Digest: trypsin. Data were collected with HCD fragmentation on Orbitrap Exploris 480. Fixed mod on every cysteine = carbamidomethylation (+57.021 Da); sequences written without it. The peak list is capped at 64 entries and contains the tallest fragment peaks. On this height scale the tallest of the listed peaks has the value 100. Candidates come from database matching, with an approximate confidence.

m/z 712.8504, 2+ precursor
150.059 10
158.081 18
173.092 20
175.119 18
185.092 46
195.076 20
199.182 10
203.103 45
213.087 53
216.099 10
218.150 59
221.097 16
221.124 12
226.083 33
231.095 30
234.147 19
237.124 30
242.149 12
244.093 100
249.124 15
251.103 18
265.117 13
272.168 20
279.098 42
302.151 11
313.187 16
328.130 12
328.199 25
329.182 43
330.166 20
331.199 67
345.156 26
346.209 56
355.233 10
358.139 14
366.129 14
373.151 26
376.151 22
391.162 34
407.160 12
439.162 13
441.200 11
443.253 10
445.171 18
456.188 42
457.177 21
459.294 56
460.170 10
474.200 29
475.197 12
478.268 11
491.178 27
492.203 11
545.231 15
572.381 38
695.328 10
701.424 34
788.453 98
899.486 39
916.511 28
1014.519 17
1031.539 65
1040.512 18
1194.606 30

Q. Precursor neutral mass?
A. The calculation (m/z − 1.00728) × 2 returns 1423.686 Da.

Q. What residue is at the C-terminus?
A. K, that is, lysine.

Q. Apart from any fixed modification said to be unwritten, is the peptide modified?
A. Negative.

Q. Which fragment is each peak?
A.
a2	203.103
b2-H2O	213.087
QS internal	216.099
y2	218.150
b2	231.095
TY-CO internal	237.124
LQ internal	242.149
DQ internal	244.093
YD-CO internal	251.103
TY internal	265.117
YD internal	279.098
LQA internal	313.187
y3-H2O	328.199
y3-NH3	329.182
SEL internal	330.166
y3	346.209
LLQ internal	355.233
b3-H2O	376.151
YDQ internal	407.160
SELL internal	443.253
y4	459.294
DQSE internal	460.170
b4-H2O	491.178
y5	572.381
y6	701.424
y7	788.453
y8-NH3	899.486
y8	916.511
y9-NH3	1014.519
y9	1031.539
y10	1194.606

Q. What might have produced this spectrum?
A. ETYDQSELLQAK
Posterior probability: 99%
Could also be: none close